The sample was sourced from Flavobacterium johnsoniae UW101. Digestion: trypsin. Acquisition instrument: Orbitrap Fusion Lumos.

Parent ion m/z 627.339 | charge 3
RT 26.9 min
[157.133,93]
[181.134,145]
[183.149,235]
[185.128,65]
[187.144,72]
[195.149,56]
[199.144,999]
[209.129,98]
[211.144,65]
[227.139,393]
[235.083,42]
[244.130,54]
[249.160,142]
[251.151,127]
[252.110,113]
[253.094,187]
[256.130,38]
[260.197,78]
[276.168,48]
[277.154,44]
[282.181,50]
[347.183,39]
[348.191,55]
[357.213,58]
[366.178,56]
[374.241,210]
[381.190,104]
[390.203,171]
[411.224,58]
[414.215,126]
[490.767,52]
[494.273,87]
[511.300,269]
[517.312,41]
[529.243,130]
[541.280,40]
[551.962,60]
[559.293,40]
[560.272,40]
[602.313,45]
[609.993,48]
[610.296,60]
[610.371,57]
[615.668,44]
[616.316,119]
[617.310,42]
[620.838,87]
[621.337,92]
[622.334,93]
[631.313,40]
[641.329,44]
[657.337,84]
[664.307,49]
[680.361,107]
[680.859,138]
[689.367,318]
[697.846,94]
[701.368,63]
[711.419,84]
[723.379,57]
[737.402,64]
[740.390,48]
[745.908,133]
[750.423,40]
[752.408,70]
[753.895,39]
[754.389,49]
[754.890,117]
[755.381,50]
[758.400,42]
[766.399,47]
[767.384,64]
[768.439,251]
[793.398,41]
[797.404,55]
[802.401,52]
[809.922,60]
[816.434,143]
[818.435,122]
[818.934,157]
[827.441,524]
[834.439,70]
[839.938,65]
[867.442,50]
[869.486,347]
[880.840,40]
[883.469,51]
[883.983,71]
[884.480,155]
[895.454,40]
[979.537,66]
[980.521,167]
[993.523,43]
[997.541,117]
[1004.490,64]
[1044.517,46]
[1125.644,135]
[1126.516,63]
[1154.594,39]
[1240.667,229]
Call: [Acetyl]-AIYLHDKQTGTVHNLK [highly likely, 85%]; else other [less likely, 15%]
Formula: C84H134N24O25 | Theoretical neutral mass: 1878.9952 Da | Matched intensity: 68% | Bond coverage: 14 of 15 | Organism: Flavobacterium johnsoniae | Neutral mass: 1878.995 Da
Fragment ions: 260.20 [y2], 374.24 [y3], 511.30 [y4], 610.37 [y5], 711.42 [y6], 768.44 [y7], 869.49 [y8], 997.54 [y9], 1125.64 [y10], 1240.67 [y11], 620.84 [y11^2], 689.37 [y12^2], 745.91 [y13^2], 827.44 [y14^2], 551.96 [y14^3], 883.98 [y15^2], 227.14 [b2], 390.20 [b3], 755.38 [b6], 883.47 [b7], 753.90 [b13^2], 357.21 [y3-NH3], 494.27 [y4-NH3], 750.42 [y7-H2O], 979.54 [y9-H2O], 980.52 [y9-NH3], 490.77 [y9-NH3^2], 680.36 [y12-H2O^2], 680.86 [y12-NH3^2], 737.40 [y13-NH3^2], 818.44 [y14-H2O^2], 818.93 [y14-NH3^2], 209.13 [b2-H2O], 622.33 [b5-H2O], 993.52 [b8-H2O], 802.40 [b14-NH3^2], 199.14 [a2], 621.34 [p-H2O^3], 244.13 [int(DK)], 249.16 [int(IY-CO)], 251.15 [int(LH)], 252.11 [int(HN)], 253.09 [int(HD)], 277.15 [int(IY)], 366.18 [int(LHD)], 381.19 [int(HDK)], 414.22 [int(YLH)], 529.24 [int(YLHD)]